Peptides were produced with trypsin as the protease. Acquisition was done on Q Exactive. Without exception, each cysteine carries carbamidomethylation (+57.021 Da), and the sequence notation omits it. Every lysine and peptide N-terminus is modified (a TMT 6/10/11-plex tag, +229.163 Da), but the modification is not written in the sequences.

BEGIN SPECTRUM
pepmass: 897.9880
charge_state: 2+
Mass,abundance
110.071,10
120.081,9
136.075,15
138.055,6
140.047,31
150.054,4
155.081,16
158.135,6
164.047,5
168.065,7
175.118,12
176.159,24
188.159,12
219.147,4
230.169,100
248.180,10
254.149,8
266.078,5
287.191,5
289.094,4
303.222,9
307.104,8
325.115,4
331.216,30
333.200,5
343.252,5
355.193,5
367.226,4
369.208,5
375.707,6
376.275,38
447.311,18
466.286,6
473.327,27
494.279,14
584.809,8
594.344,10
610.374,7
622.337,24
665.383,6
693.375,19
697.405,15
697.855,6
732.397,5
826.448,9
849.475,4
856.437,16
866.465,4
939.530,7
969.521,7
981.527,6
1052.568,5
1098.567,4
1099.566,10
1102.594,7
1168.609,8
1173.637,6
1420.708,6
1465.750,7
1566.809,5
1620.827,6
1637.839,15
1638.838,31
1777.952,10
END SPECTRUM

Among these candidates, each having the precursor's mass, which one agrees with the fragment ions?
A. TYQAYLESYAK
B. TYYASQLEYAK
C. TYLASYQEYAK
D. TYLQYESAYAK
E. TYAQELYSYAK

Answer: A
Matching the b and y ions to the spectrum gives 15 for A, 5 for B, 5 for C, 5 for D and 9 for E.

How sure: 99%
Identified fragments: 376.275 (y1) | 447.311 (y2) | 610.374 (y3) | 697.405 (y4) | 826.448 (y5) | 939.530 (y6) | 1102.594 (y7) | 1173.637 (y8) | 331.216 (b1) | 494.279 (b2) | 622.337 (b3) | 693.375 (b4) | 856.437 (b5) | 969.521 (b6) | 1098.567 (b7) | 303.222 (a1) | 466.286 (a2) | 594.344 (a3) | 665.383 (a4) | 136.075 (imm. Y) | 230.169 (cleaved tag)